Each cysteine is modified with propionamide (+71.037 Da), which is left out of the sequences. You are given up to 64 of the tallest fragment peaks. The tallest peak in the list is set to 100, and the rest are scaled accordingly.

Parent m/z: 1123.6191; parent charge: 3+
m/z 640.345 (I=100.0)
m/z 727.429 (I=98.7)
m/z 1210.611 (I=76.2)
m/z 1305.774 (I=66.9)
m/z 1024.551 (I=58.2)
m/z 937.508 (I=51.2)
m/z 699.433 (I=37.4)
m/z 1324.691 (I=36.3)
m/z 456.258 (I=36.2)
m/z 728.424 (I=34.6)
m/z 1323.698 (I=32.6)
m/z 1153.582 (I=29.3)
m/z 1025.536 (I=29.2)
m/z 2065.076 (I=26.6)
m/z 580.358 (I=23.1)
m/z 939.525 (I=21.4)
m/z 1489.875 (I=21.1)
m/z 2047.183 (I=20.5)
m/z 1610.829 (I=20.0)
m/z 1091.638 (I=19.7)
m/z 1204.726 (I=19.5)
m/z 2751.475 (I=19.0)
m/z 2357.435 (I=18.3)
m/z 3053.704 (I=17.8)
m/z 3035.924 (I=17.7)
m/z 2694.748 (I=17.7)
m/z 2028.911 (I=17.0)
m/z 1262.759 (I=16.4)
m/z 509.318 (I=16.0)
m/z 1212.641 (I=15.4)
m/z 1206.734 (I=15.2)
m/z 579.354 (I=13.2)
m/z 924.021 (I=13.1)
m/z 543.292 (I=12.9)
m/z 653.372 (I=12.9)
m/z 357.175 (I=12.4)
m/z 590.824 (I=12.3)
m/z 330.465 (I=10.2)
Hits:
- RAAPLAFPPLGLTPSPTASSLLGESPSLPSPPSR (90%)
Modified residues: none | Molecular formula: C152H246N40O46 | Theoretical neutral mass: 3367.8140 Da | Intensity explained: 69% | Bonds covered: 16 of 33 | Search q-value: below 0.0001 | Source protein: Nuclear receptor subfamily 4 group A member 3 (NR4A3, Q92570)
Explained peaks: y4 = 456.26, b5 = 509.32, y5 = 543.29, internal PPLGLT = 579.35, b6 = 580.36, y6 = 640.35, a7 = 699.43, b7 = 727.43, y9 = 937.51, y10 = 1024.55, b11 = 1091.64, y11 = 1153.58, b12 = 1204.73, y12 = 1210.61, b13 = 1305.77, y13 = 1323.70, y13 13C = 1324.69, b15 = 1489.88, y16 = 1610.83

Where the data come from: Sample from Homo sapiens. Protein cleavage by trypsin. Recorded with HCD fragmentation (instrument: Orbitrap Fusion).